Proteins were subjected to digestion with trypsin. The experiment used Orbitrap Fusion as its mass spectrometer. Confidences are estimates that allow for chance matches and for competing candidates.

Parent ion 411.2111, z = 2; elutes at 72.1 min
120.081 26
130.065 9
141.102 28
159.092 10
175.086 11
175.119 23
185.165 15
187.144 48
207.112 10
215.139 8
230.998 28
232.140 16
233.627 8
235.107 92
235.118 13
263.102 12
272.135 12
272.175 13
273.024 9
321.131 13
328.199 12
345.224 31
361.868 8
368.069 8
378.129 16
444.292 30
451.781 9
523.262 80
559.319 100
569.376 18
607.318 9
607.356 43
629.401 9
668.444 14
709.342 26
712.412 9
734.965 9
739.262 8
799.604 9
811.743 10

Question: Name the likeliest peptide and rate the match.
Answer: DFDVLGR
Posterior probability: 99%

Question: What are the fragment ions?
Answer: 559.319 = y5 | 235.107 = a2 | 345.224 = y3 | 444.292 = y4 | 120.081 = imm F | 175.119 = y1 | 378.129 = b3 | 232.140 = y2 | 263.102 = b2 | 328.199 = y3-NH3

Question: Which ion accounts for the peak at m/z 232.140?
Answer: That's y2 at m/z 232.140, in other words the last 2 residues (GR), charge 1+.